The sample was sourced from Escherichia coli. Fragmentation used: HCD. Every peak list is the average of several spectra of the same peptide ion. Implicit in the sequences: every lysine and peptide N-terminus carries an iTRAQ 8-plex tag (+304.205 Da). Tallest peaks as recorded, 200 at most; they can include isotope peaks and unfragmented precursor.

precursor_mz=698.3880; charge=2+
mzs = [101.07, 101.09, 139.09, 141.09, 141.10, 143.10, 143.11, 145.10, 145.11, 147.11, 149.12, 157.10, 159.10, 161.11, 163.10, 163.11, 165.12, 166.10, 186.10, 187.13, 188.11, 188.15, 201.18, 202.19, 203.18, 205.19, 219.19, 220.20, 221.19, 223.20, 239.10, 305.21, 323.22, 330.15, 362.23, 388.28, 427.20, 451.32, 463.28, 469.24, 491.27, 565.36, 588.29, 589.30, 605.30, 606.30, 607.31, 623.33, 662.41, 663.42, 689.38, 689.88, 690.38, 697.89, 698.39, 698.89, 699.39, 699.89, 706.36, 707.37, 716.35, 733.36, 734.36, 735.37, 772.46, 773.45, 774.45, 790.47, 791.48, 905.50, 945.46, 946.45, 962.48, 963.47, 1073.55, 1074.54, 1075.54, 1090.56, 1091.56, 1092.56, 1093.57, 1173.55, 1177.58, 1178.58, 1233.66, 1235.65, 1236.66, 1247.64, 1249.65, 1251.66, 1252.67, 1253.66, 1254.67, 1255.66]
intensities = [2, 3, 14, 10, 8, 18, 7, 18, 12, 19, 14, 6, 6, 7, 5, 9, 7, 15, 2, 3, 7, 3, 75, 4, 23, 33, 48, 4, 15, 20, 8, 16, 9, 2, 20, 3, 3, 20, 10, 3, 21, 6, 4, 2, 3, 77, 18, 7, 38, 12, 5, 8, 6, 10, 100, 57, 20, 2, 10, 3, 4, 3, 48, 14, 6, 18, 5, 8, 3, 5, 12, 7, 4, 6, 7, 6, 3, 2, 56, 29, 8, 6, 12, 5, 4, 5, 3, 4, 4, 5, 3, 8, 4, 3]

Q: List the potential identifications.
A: GEDQPNK (high, 99%)

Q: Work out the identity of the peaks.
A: y1+ +K at 451.32, y2+ +N at 565.36, y3+ +P at 662.41, y4+ +Q at 790.47, y5+ +D at 905.50, b1+ +G at 362.23, b2+ +E at 491.27, b3+ +D at 606.30, b4+ +Q at 734.36, b6+ +PN at 945.46, y4-H2O+ at 772.46, y4-NH3+ at 773.45, b3-H2O+ at 588.29, b4-H2O+ at 716.35, a2+ at 463.28, a4+ at 706.36, parent-H2O++ at 689.38, parent-NH3++ at 689.88, parent++ at 698.39, Q immonium at 101.07, intact tag at 305.21, b3-H2O+ 13C at 589.30, b3+ 13C at 607.31, y3+ 13C at 663.42, parent-NH3++ 13C at 690.38, parent++ 13C at 698.89, parent++ 13C2 at 699.39, parent++ 13C3 at 699.89, a4+ 13C at 707.37, b4+ 13C at 735.37, y4-NH3+ 13C at 774.45, y4+ 13C at 791.48, b6+ 13C at 946.45

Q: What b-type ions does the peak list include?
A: b1, b2, b3, b4 and b6.